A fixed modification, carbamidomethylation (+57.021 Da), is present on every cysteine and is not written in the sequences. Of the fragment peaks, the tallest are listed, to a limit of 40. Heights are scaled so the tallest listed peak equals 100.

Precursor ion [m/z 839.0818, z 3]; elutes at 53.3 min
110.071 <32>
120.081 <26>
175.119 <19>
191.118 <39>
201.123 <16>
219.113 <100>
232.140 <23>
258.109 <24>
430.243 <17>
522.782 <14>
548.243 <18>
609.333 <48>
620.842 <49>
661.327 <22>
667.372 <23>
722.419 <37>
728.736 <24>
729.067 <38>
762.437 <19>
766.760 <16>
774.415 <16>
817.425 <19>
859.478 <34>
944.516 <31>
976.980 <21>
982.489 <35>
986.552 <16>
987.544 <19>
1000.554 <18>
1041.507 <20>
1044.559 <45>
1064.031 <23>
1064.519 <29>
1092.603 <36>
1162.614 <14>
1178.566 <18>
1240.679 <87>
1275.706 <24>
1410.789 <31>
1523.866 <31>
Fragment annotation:
y1+ 175.119
y8+ 817.425
y10+ 1041.507
y11+ 1178.566
y19++ 982.489
y20++ 1064.031
b3-H2O+ 258.109
Imm-H 110.071
Best match: TSSLYGCLASLLAHHSAQDLAGSR
ID confidence: 0.90
Other candidates: -
Modified residues: only the fixed ones
Molecular formula: C106H171N33O36S
Error: -2.0 ppm
Matched intensity: 16%
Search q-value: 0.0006
Protein: Hydroxymethylglutaryl-CoA synthase, mitochondrial (HMGCS2, Q2KIE6)
Location: 383-406
Organism: Bos taurus
Precursor neutral mass: 2514.224 Da
Stretches of unproven order: T1-L4, G6-A13, H15-S16, A17-S23

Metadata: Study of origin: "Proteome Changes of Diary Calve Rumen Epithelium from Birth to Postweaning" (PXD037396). Material from Bos taurus was analysed. Recorded for this sample: strain: Holstein; material: rumen epithelium. The proteins were cleaved with trypsin. Fragmentation: HCD; instrument: Q Exactive HF.